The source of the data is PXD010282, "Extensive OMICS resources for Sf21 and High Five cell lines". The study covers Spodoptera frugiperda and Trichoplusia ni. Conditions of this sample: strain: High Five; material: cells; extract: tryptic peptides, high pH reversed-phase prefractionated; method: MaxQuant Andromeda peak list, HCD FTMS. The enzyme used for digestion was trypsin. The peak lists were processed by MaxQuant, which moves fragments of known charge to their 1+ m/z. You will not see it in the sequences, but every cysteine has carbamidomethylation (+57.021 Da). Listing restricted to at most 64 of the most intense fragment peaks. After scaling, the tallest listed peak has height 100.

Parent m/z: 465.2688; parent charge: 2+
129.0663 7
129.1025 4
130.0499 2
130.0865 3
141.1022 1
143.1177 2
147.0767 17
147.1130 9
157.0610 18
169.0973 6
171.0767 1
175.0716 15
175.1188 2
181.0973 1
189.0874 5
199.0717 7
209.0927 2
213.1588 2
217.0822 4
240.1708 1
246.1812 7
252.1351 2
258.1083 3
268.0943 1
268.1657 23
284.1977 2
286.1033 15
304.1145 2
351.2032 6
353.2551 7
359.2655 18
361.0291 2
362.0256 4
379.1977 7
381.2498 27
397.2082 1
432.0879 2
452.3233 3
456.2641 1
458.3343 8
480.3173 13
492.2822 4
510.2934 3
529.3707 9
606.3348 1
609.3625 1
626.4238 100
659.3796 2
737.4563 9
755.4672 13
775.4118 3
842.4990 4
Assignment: SSEPAVLVK
Estimated confidence: very strong
Next best: none close
Modified residues: none | Formula: C41H72N10O14 | Theoretical neutral mass: 928.5229 Da | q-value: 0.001 | Precursor neutral mass: 928.523 Da
Ion assignments: y6 at 626.4238; PAVL internal at 381.2498; PAV internal at 268.1657; b2-H2O at 157.0610; y3 at 359.2655; a2 at 147.0767; b2 at 175.0716; b3-H2O at 286.1033; y7 at 755.4672; PAVLV internal at 480.3173; y1 at 147.1130; y5 at 529.3707; y7-H2O at 737.4563; y4 at 458.3343; y2 at 246.1812; SE-H2O internal at 199.0717; PA internal at 169.0973; SE-CO internal at 189.0874; y8 at 842.4990; y1-H2O at 129.1025; SE internal at 217.0822; y1-NH3 at 130.0865; AVL internal at 284.1977; VL internal at 213.1588; b3 at 304.1145; PA-CO internal at 141.1022; parent-H2O++ at 456.2641; EPAV internal at 397.2082